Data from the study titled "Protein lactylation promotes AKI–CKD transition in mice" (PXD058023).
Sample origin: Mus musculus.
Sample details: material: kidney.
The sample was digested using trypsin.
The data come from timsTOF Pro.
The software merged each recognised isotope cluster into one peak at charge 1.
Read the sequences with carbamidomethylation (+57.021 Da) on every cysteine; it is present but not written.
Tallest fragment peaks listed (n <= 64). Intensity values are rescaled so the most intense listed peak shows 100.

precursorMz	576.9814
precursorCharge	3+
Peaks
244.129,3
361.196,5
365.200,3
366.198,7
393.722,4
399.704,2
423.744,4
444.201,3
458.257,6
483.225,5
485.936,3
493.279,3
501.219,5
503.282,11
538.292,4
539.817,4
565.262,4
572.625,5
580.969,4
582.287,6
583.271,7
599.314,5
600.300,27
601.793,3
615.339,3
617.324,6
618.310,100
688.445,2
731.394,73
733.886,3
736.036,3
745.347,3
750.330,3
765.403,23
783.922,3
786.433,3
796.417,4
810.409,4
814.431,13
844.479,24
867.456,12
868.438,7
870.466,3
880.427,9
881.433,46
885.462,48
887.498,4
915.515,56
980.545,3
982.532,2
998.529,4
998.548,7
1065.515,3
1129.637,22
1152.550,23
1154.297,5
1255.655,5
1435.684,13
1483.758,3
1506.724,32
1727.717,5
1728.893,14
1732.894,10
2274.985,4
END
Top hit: QAAETVK(hib)ALIDQEVK (very likely)
Mods: hydroxyisobutyrylation on K7 | Elemental formula: C75H129N19O27 | Calculated monoisotopic mass: 1727.9305 Da | Explained intensity: 60% | Bond coverage: 7 of 14 | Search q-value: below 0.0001 | Protein: Acyl-protein thioesterase 1 (Lypla1, P97823) | Residues: 91-105 | Species: Mus musculus | Neutral mass: 1727.922 Da
Peak annotations: [(618.310, "y5"), (731.394, "y6"), (915.515, "y8"), (885.462, "b8"), (600.300, "b6"), (844.479, "y7"), (1129.637, "y9"), (814.431, "b7"), (867.456, "b8-H2O"), (503.282, "y4"), (998.548, "b9"), (583.271, "b6-NH3"), (868.438, "b8-NH3"), (366.198, "y6++"), (582.287, "b6-H2O"), (458.257, "y8++"), (483.225, "b5-H2O"), (796.417, "b7-H2O"), (1483.758, "b13"), (980.545, "b9-H2O"), (786.433, "a7"), (733.886, "b13-NH3++")]